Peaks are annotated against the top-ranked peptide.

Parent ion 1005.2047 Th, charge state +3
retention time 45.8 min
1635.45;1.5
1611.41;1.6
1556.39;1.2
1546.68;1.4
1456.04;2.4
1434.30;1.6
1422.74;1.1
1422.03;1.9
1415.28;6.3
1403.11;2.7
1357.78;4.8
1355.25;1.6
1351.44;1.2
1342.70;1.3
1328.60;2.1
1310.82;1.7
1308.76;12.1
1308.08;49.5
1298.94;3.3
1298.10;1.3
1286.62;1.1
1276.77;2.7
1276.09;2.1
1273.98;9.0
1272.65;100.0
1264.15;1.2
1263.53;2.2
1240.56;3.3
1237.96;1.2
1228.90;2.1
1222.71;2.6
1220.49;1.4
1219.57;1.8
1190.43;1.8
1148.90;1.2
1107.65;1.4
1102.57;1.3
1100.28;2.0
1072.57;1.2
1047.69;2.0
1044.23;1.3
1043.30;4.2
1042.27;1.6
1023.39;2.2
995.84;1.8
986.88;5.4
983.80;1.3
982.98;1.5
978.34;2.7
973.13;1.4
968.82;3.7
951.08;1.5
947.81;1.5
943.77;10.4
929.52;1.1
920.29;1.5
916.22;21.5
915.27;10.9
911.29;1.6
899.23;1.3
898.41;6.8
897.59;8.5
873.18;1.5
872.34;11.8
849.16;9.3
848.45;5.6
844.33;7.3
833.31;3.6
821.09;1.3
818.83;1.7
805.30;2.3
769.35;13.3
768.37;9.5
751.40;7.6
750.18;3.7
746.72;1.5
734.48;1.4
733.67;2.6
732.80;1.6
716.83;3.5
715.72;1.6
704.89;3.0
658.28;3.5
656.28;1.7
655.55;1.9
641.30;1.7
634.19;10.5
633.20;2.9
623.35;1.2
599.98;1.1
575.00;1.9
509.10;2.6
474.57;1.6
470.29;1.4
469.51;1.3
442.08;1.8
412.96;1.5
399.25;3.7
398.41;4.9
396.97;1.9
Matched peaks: y23^3 (849.16) | y26^3 (943.77) | y20^2 (1100.28) | y23^2 (1272.65) | y24^2 (1308.08) | y25^2 (1357.78) | y26^2 (1415.28)
Proposed peptide: LADVAPTM(+15.99)LDLLNVEKPAEMTGESLIVK
Probability: 0.90
Modified residues: oxidation on M8 | Elemental formula: C132H225N31O44S2 | Theoretical neutral mass: 3012.5763 Da | Mass error: +5.3 ppm | Matched intensity: 38% | Backbone bonds with an ion: 5 of 27 | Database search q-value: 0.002 | Organism: Trichococcus patagoniensis | Stretches of unproven order: L1-A2, P6-M8, L9-K28

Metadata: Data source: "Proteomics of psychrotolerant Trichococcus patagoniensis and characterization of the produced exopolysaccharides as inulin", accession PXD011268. The sample derives from Trichococcus patagoniensis. Experimental condition: strain: DSM 18806T; material: cells; treatment: growth at 30 °C; extract: French press lysate, in-gel tryptic digest; fraction: gel slice b. Digestion enzyme: trypsin. The spectra come from LTQ Orbitrap, and fragmentation was by CID. Fragment masses are of low resolution, good to about 0.5 m/z.